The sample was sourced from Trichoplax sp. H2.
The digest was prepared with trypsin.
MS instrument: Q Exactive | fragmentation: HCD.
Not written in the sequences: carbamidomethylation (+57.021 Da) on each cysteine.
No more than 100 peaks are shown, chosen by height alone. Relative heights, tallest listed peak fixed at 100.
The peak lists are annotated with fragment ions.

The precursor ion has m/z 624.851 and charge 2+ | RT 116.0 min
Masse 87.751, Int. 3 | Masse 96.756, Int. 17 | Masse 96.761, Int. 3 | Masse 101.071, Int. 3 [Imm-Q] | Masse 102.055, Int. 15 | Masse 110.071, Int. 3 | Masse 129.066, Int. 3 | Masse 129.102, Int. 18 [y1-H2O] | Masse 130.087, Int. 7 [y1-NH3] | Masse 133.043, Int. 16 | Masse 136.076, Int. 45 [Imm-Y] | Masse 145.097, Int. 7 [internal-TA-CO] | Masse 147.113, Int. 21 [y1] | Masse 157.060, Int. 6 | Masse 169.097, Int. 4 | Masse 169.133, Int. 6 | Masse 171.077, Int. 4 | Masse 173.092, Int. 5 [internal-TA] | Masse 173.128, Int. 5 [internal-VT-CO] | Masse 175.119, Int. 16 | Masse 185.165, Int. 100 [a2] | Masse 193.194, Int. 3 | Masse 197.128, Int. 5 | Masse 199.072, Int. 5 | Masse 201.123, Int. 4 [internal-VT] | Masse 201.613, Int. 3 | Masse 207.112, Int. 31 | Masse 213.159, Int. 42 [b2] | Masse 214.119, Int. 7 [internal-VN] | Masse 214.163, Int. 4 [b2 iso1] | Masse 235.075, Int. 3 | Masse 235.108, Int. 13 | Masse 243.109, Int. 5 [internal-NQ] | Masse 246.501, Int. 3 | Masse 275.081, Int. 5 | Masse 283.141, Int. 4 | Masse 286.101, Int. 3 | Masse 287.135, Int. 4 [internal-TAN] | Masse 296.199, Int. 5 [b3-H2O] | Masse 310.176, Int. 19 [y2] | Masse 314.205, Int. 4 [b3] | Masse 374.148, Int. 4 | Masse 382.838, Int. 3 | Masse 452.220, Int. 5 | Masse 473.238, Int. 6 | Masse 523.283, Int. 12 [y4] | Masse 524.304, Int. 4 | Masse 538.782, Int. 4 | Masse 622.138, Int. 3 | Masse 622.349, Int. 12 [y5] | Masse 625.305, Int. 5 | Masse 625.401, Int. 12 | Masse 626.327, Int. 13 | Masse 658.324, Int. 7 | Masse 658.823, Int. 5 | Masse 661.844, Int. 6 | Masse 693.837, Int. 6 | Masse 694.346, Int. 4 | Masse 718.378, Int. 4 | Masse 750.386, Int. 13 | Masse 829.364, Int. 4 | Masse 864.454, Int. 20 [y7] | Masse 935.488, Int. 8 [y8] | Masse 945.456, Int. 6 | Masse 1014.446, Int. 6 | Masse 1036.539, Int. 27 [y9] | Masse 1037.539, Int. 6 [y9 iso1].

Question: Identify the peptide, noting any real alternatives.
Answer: LVTANQVNVYK
ID confidence: almost certain, 99%
Other possibilities: none close